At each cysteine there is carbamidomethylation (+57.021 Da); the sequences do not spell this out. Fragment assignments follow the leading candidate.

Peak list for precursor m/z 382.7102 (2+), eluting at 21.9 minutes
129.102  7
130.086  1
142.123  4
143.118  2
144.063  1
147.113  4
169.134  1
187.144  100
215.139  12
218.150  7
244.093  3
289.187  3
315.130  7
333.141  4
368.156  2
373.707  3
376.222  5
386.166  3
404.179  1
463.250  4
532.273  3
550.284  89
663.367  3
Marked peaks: a(2) = 187.144; y(6) = 550.284; b(2) = 215.139; y(2) = 218.150; y(1)-18 = 129.102; y(4) = 376.222; internal SSSA = 333.141; y(1) = 147.113; y(5) = 463.250; precursor-18^2 = 373.707; y(6)-18 = 532.273; y(3) = 289.187; y(7) = 663.367; y(1)-17 = 130.086
Ranked matches: {"TISSSAAK": "99%"}
Mods: none; Molecular formula: C31H57N9O13; Error: -2.3 ppm; Explained intensity: 90%; Cleavages seen: 7 of 7; From protein: Glutamyl-tRNA(Gln) amidotransferase subunit B, mitochondrial (GATB, O75879); Location: 462-469; Measured neutral mass: 763.406 Da; Residues the ladder does not order: none

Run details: The sample was taken from Homo sapiens. Peptides were produced with trypsin as the protease. Fragmented using HCD.